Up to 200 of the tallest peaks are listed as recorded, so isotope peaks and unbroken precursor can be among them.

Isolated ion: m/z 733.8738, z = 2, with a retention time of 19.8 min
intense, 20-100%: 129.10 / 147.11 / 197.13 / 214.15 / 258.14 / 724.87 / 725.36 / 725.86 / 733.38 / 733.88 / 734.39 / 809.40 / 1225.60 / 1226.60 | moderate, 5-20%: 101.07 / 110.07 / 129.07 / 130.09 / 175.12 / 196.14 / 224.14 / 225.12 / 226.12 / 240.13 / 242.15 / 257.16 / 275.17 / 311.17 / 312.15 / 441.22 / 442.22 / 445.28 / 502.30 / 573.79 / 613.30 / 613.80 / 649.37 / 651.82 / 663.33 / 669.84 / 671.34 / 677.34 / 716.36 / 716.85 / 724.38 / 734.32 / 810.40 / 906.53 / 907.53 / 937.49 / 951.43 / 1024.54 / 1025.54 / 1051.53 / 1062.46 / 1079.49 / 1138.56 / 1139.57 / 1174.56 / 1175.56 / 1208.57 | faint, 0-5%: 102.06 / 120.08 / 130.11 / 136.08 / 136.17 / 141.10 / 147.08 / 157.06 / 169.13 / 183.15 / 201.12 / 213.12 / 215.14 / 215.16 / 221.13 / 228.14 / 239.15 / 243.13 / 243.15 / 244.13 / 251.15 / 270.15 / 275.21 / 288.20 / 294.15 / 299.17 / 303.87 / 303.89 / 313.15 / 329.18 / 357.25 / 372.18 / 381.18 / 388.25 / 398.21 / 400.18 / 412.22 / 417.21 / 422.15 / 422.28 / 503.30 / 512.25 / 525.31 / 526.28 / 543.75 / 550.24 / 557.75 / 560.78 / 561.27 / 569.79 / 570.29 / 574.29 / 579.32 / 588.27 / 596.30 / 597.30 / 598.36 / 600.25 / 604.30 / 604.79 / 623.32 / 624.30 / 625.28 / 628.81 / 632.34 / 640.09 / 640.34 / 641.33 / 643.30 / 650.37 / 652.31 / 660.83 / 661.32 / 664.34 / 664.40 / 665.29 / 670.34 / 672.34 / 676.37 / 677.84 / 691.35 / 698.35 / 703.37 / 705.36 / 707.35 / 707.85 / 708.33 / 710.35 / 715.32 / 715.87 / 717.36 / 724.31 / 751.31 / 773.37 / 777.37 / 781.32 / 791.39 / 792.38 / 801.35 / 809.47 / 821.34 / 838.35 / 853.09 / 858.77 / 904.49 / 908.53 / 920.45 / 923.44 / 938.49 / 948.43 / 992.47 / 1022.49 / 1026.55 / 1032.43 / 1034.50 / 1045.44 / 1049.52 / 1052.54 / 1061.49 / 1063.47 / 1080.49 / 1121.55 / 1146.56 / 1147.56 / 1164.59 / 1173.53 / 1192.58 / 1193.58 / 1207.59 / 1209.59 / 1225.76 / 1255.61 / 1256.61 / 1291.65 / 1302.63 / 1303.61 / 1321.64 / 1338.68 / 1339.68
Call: QISSNKC[Carbamidomethyl]FGGLQK
Match probability: 0.99
Chemical formula: C62H103N19O20S | Calculated monoisotopic mass: 1465.7347 Da | Error: -1.2 ppm | Explained intensity: 64% | Cleavages seen: 12 of 12 | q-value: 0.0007 | Source protein: S-formylglutathione hydrolase (ESD, P10768) | Location: 5-17 | Precursor neutral mass: 1465.733 Da
Peak assignments: a1 at 101.07, Imm-F at 120.08, y1-H2O at 129.10, y1-NH3 at 130.09, y1-H2O iso1 at 130.11, y1 at 147.11, internal IS at 201.12, a2 at 214.15, a2 iso1 at 215.16, b2-H2O at 224.14, b2-NH3 at 225.12, internal GGL at 228.14, b2 at 242.15, internal NK at 243.15, y2-H2O at 257.16, y2-NH3 at 258.14, y2 at 275.17, internal GLQ at 299.17, b3-H2O at 311.17, b3-NH3 at 312.15, b3 at 329.18, y3 at 388.25, b4-H2O at 398.21, internal SSNK at 417.21, internal C[Carbamidomethyl]FGG at 422.15, y4 at 445.28, y5 at 502.30, y5 iso1 at 503.30, b5-H2O at 512.25, internal NKC[Carbamidomethyl]F at 550.24, y10-H2O++ at 560.78, y10-NH3++ at 561.27, y10++ at 569.79, y10++ iso1 at 570.29, y11-H2O++ at 604.30, y11-NH3++ at 604.79, y11++ at 613.30, y11++ iso1 at 613.80, y6-NH3 at 632.34, b6-H2O at 640.34, y6 at 649.37, y6 iso1 at 650.37, b12-H2O++ at 651.82, b12-H2O++ iso1 at 652.31, b12++ at 660.83, y12++ at 669.84, y12++ iso1 at 670.34, prec-H2O++ at 724.87, prec-NH3++ at 725.36, prec-NH3++ iso1 at 725.86, prec++ at 733.88, prec++ iso1 at 734.39, y7-NH3 at 792.38, b7-NH3 at 801.35, y7 at 809.40, y7 iso1 at 810.40, y8 at 937.49, y8 iso1 at 938.49, b8-NH3 at 948.43, y9-NH3 at 1034.50, y9 at 1051.53, y9 iso1 at 1052.54, b10-H2O at 1061.49, b10-NH3 at 1062.46, b10-NH3 iso1 at 1063.47, b10 at 1079.49, b10 iso1 at 1080.49, y10 at 1138.56, y10 iso1 at 1139.57, b11-H2O at 1174.56, b11-H2O iso1 at 1175.56, b11 at 1192.58, b11 iso1 at 1193.58, y11-H2O at 1207.59, y11-NH3 at 1208.57, y11 at 1225.60, y11 iso1 at 1226.60, b12-H2O at 1302.63, b12-NH3 at 1303.61, y12 at 1338.68, y12 iso1 at 1339.68

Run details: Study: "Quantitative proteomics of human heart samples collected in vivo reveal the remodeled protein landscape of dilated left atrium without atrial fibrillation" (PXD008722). The sample under study is from Homo sapiens. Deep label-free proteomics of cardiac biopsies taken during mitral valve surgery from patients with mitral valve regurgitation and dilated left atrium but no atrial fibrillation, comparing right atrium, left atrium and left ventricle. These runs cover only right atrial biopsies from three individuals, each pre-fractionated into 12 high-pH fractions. Proteolytic enzyme: trypsin. Fragmentation was carried out by HCD, with Q Exactive as the instrument.